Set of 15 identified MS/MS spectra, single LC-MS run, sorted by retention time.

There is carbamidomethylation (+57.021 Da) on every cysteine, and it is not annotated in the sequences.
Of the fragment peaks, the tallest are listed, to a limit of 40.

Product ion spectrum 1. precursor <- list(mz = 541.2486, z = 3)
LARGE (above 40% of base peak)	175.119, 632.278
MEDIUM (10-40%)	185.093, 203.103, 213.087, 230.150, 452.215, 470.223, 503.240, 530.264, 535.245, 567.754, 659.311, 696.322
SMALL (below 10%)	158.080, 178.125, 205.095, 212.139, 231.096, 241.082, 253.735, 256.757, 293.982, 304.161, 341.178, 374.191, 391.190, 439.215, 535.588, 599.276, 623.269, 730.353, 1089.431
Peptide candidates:
- ETKEEEEAERSER: 0.99
Mass error: +0.8 ppm; Explained intensity: 80%; From protein: E3 ubiquitin-protein ligase UBR5 (UBR5, O95071); Organism: Homo sapiens; Precursor neutral mass: 1620.724 Da; Residues whose order the peaks leave open: E1-T2, A8-R10
Identified fragments: 175.119 = y1, 203.103 = a2, 212.139 = int. TK-H2O, 213.087 = b2-H2O, 230.150 = int. TK, 231.096 = b2, 304.161 = y2, 341.178 = b3-H2O, 374.191 = y6++, 391.190 = y3, 470.223 = b4-H2O, 503.240 = y8++, 530.264 = y4-NH3, 535.245 = precursor-H2O+++, 567.754 = y9++, 599.276 = b5-H2O, 623.269 = y10-H2O++, 632.278 = y10++, 659.311 = y5-NH3, 696.322 = y11++, 730.353 = y6-NH3

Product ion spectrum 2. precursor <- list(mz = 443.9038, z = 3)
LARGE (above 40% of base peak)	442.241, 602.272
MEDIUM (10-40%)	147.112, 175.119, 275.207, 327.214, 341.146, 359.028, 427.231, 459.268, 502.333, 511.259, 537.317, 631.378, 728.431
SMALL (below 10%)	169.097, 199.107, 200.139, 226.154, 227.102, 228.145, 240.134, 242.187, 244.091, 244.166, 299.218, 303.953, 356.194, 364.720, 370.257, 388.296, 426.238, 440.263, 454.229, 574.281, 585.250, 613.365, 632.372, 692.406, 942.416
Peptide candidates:
- RAVDCPENIKK: 0.99
Mass error: +1.9 ppm; Explained intensity: 66%; From protein: Serine/threonine-protein kinase Chk1 (CHEK1, O14757); Organism: Homo sapiens; Precursor neutral mass: 1328.690 Da; Residues whose order the peaks leave open: R1-A2
Identified fragments: 147.112 = y1, 199.107 = int. PE-CO, 227.102 = int. PE, 228.145 = b2, 242.187 = int. IK, 244.091 = int. EN, 275.207 = y2, 299.218 = a3, 327.214 = b3, 341.146 = int. PEN, 364.720 = y6++, 388.296 = y3, 442.241 = b4, 454.229 = int. PENI, 502.333 = y4, 574.281 = a5, 585.250 = b5-NH3, 602.272 = b5, 613.365 = y5-H2O, 631.378 = y5, 728.431 = y6, 942.416 = b8

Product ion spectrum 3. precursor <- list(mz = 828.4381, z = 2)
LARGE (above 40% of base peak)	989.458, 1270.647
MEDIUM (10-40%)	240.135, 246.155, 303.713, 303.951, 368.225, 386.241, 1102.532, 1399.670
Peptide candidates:
- KKEPAITSQNSPEAR: 0.90
Mass error: -1.3 ppm; Explained intensity: 88%; From protein: Transcription elongation factor A protein 1 (TCEA1, P23193); Organism: Homo sapiens; Precursor neutral mass: 1654.862 Da; Residues whose order the peaks leave open: P4-A5, T7-E13, A14-R15
Identified fragments: 246.155 = y2, 368.225 = b3-H2O, 386.241 = b3, 989.458 = y9, 1102.532 = y10, 1270.647 = y12, 1399.670 = y13

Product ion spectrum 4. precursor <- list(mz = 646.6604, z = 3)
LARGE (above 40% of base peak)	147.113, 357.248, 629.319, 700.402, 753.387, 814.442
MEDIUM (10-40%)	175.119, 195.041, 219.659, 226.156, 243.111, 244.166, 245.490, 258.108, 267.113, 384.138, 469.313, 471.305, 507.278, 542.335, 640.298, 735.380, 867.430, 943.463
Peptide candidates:
- KAEHSSINQENGTANPIK: 0.90
Mass error: -0.5 ppm; Explained intensity: 53%; From protein: BMP-2-inducible protein kinase (BMP2K, Q9NSY1); Organism: Homo sapiens; Precursor neutral mass: 1936.959 Da; Residues whose order the peaks leave open: K1-S6, Q9-E10, G12-T13, A14-N15, P16-I17
Identified fragments: 147.113 = y1, 258.108 = int. QE, 357.248 = y3, 542.335 = y5, 640.298 = b6, 700.402 = y7, 735.380 = b7-H2O, 753.387 = b7, 814.442 = y8, 867.430 = b8

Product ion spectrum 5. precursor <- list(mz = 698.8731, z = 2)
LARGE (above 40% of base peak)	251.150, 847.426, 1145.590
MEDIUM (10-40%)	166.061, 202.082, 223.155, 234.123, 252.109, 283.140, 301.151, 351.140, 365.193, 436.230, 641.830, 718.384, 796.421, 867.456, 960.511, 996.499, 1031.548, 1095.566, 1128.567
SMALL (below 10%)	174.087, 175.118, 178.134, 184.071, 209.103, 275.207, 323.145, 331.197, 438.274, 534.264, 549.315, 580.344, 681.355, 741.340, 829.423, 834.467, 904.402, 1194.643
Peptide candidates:
- LHNAIEGGTQLSR isolated at M+1: 0.90
Explained intensity: 60%; Precursor neutral mass: 1395.732 Da (M+1 peak); Residues whose order the peaks leave open: G7-S12
Identified fragments: 175.118 = y1, 223.155 = a2, 251.150 = b2, 252.109 = int. HN, 323.145 = int. HNA, 365.193 = b3, 436.230 = b4, 549.315 = b5, 641.830 = y12++, 718.384 = y7, 829.423 = y8-H2O, 847.426 = y8, 960.511 = y9, 1031.548 = y10, 1128.567 = y11-NH3, 1145.590 = y11

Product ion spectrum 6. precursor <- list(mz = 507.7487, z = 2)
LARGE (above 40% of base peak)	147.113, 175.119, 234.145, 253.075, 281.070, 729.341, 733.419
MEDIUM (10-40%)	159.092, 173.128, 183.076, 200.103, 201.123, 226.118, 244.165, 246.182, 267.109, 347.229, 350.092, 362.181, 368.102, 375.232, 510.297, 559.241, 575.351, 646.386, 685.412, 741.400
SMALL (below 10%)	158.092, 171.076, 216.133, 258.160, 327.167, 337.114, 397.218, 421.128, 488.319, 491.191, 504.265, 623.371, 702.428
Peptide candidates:
- VWGLHCSR: 0.90
Mass error: -3.6 ppm; Explained intensity: 16%; From protein: Transducin beta-like protein 3 (TBL3, Q12788); Organism: Homo sapiens; Precursor neutral mass: 1013.483 Da; Residues whose order the peaks leave open: V1-W2, G3-L4, H5-S7
Identified fragments: 158.092 = y1-NH3, 159.092 = immonium W, 175.119 = y1, 258.160 = a2, 559.241 = y4, 729.341 = y6

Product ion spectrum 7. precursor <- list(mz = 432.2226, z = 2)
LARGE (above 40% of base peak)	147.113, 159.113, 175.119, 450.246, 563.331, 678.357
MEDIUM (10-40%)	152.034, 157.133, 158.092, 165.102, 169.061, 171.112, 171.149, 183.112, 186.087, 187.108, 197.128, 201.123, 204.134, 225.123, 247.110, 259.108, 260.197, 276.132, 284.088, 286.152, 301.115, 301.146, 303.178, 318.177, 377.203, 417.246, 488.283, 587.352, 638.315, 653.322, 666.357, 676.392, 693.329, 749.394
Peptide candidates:
- GQDIFQR: 0.99
Mass error: +1.1 ppm; Explained intensity: 46%; From protein: DnaJ homolog subfamily C member 13 (DNAJC13, O75165); Organism: Homo sapiens; Precursor neutral mass: 862.431 Da; Residues whose order the peaks leave open: G1-Q2
Identified fragments: 158.092 = a2, 169.061 = b2-NH3, 175.119 = y1, 186.087 = b2, 276.132 = int. FQ, 284.088 = b3-NH3, 286.152 = y2-NH3, 301.115 = b3, 303.178 = y2, 450.246 = y3, 563.331 = y4, 678.357 = y5

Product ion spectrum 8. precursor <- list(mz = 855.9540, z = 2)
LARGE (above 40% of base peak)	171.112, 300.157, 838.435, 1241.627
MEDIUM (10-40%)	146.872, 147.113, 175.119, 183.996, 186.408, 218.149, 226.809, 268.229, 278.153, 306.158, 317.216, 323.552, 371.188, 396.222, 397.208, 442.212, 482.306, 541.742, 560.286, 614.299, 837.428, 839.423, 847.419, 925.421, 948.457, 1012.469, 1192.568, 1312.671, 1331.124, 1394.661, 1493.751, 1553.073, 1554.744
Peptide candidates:
- VAEVAPEERENVAVAK: 0.90
Mass error: -0.8 ppm; Explained intensity: 41%; From protein: Splicing regulator SDE2 (SDE2, Q6IQ49); Organism: Homo sapiens; Precursor neutral mass: 1709.893 Da; Residues whose order the peaks leave open: V1-A2, P6-A13
Identified fragments: 147.113 = y1, 171.112 = b2, 218.149 = y2, 300.157 = b3, 317.216 = y3, 371.188 = int. AEVA, 397.208 = int. EVAP, 1241.627 = y11, 1312.671 = y12, 1493.751 = b14

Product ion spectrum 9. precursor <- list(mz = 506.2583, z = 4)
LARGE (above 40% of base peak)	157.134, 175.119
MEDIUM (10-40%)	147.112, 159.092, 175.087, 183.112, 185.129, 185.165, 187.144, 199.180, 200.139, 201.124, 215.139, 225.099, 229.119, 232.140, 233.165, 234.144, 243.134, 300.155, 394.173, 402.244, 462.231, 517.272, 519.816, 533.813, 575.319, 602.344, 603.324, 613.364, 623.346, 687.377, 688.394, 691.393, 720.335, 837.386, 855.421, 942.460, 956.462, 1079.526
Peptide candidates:
- ALADLVHSHIQSNELCSK: 0.90
Mass error: +2.0 ppm; Explained intensity: 27%; From protein: Ferrochelatase, mitochondrial (FECH, P22830); Organism: Homo sapiens; Precursor neutral mass: 2021.004 Da; Residues whose order the peaks leave open: A1-L2, A3-V6, H7-Q11, S12-L15
Identified fragments: 147.112 = y1, 157.134 = a2, 185.129 = b2, 234.144 = y2, 300.155 = int. LAD, 394.173 = y3, 720.335 = y12++, 837.386 = y7

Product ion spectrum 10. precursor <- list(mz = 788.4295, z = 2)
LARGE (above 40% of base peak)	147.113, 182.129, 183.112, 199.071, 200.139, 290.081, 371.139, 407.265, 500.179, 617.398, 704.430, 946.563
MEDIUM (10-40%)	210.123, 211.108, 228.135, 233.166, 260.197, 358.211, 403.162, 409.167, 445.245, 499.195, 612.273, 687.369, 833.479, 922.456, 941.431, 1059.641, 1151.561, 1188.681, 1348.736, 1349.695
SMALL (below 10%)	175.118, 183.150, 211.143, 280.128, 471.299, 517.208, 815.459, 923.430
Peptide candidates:
- QVCEIIESPLFLK: 0.99
Mass error: +4.2 ppm; Explained intensity: 79%; From protein: COP9 signalosome complex subunit 6 (COPS6, Q7L5N1); Organism: Homo sapiens; Precursor neutral mass: 1574.844 Da; Residues whose order the peaks leave open: Q1-V2, P9-L10
Identified fragments: 147.113 = y1, 183.150 = int. PL-CO, 200.139 = a2, 210.123 = b2-H2O, 211.108 = b2-NH3, 211.143 = int. PL, 228.135 = b2, 260.197 = y2, 290.081 = int. CE, 358.211 = int. PLF, 371.139 = b3-NH3, 403.162 = int. CEI, 407.265 = y3, 445.245 = int. SPLF, 471.299 = int. PLFL, 499.195 = b4-H2O, 500.179 = b4-NH3, 517.208 = b4, 612.273 = b5-H2O, 617.398 = y5, 704.430 = y6, 815.459 = y7-H2O, 833.479 = y7, 941.431 = b8-H2O, 946.563 = y8, 1059.641 = y9, 1151.561 = b10-H2O, 1188.681 = y10, 1348.736 = y11

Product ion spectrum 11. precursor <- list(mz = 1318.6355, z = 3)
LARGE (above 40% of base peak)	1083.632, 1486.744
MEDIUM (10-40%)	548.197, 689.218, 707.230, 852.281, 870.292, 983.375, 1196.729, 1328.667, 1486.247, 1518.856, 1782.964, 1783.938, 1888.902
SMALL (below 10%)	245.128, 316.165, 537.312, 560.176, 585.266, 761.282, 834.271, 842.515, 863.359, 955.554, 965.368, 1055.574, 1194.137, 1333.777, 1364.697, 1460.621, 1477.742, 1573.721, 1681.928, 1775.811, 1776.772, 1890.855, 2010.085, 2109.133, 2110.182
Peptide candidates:
- DGSCSAEYIPFAPGDYDVNITYGGAHIPGSPFRVPVK: 0.90
Mass error: +2.9 ppm; Explained intensity: 78%; From protein: Filamin-B (FLNB, O75369); Organism: Homo sapiens; Precursor neutral mass: 3952.885 Da; Residues whose order the peaks leave open: D1-E7, P10-A12, P13-D15, Y16-D17, N19-I20, G23-A25, P28-S30, P31-K37
Identified fragments: 245.128 = int. PF, 316.165 = int. PFA, 548.197 = int. PGDYD, 560.176 = b6-H2O, 585.266 = int. PFAPGD, 689.218 = b7-H2O, 707.230 = b7, 842.515 = y7, 852.281 = b8-H2O, 870.292 = b8, 965.368 = b9-H2O, 983.375 = b9, 1083.632 = y10, 1194.137 = y22++, 1196.729 = y11, 1328.667 = y25++, 1333.777 = y12, 1477.742 = y28-NH3++, 1486.247 = y28++, 1486.744 = y28++ 13C, 1518.856 = y15, 1681.928 = y16, 1782.964 = y17, 2010.085 = y19, 2109.133 = y20

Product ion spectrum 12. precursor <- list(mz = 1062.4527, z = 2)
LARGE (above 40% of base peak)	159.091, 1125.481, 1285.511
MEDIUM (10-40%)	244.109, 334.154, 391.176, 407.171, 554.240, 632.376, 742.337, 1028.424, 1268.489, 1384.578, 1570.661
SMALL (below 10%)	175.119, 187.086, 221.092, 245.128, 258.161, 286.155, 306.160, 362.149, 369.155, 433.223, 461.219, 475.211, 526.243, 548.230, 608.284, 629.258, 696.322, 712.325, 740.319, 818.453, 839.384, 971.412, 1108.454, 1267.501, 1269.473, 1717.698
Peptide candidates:
- YGWFWVCPGGGDICMYR: 0.99
Mass error: +2.7 ppm; Explained intensity: 85%; From protein: Zinc finger CCCH domain-containing protein 15 (ZC3H15, Q8WU90); Organism: Homo sapiens; Precursor neutral mass: 2122.891 Da; Residues whose order the peaks leave open: Y1-G2, G10-D12, C14-Y16
Identified fragments: 159.091 = immonium W, 175.119 = y1, 221.092 = b2, 244.109 = int. GW, 258.161 = int. WV-CO, 286.155 = int. WV, 306.160 = int. WF-CO, 334.154 = int. WF, 391.176 = int. GWF, 407.171 = b3, 433.223 = int. FWV, 526.243 = a4, 554.240 = b4, 629.258 = y4, 712.325 = a5, 740.319 = b5, 742.337 = y5, 839.384 = b6, 971.412 = y8, 1028.424 = y9, 1108.454 = y10-NH3, 1125.481 = y10, 1267.501 = y11-H2O, 1268.489 = y11-NH3, 1285.511 = y11, 1384.578 = y12, 1570.661 = y13

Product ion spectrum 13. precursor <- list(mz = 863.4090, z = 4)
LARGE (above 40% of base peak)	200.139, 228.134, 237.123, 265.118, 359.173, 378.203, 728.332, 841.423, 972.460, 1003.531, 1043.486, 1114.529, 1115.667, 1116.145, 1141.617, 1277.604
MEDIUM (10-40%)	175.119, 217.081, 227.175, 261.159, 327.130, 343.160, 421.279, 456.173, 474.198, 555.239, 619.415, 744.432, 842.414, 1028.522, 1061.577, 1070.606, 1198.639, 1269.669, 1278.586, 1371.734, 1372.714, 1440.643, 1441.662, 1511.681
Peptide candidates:
- TYLLFFPNDEVMNQNLAYYAAMLGEEHTR: 0.90
Mass error: +0.2 ppm; Explained intensity: 47%; From protein: Prolyl 3-hydroxylase 1 (P3H1, Q32P28); Organism: Homo sapiens; Precursor neutral mass: 3449.607 Da; Residues whose order the peaks leave open: T1-Y2, L4-L16, G24-T28
Identified fragments: 175.119 = y1, 237.123 = a2, 265.118 = b2, 327.130 = int. PND, 359.173 = int. FPN, 378.203 = b3, 456.173 = int. PNDE, 474.198 = int. FPND, 555.239 = int. PNDEV, 728.332 = y6, 841.423 = y7, 972.460 = y8, 1043.486 = y9, 1114.529 = y10, 1277.604 = y11, 1440.643 = y12, 1511.681 = y13

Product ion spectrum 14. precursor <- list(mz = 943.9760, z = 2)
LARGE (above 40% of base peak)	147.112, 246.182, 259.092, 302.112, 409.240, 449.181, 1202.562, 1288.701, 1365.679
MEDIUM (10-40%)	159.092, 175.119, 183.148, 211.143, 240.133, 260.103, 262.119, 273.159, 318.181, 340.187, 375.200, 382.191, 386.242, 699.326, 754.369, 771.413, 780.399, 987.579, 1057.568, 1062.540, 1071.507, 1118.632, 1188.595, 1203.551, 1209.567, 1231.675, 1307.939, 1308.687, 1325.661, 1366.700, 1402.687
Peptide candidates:
- WDFIHMIQMLYYVK: 0.99
Mass error: +6.1 ppm; Explained intensity: 49%; From protein: Histamine N-methyltransferase (HNMT, P50135); Organism: Homo sapiens; Precursor neutral mass: 1885.937 Da; Residues whose order the peaks leave open: W1-D2, I7-Q8, L10-Y11
Identified fragments: 147.112 = y1, 159.092 = immonium W, 246.182 = y2, 260.103 = int. QM, 302.112 = b2, 382.191 = int. IHM, 409.240 = y3, 449.181 = b3, 699.326 = b5, 1057.568 = y8, 1071.507 = b8, 1188.595 = y9, 1202.562 = b9, 1325.661 = y10

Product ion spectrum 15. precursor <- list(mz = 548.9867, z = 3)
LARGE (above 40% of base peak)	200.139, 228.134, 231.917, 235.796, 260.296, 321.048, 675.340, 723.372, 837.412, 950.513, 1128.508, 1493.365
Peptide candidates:
- NIIQLIINAYNSIR: 0.90
Mass error: +1.4 ppm; Explained intensity: 55%; From protein: Integrin beta-5 (ITGB5, P18084); Organism: Homo sapiens; Precursor neutral mass: 1643.938 Da; Residues whose order the peaks leave open: N1-I2, I3-I6, A9-R14
Identified fragments: 200.139 = a2, 228.134 = b2, 723.372 = y6, 837.412 = y7, 950.513 = y8

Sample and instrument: The sample under study is from Homo sapiens. Recorded for this sample: material: primary meningeal cells; extract: tryptic digest, total proteome. Cleaved with trypsin. For these measurements the instrument was Q Exactive HF.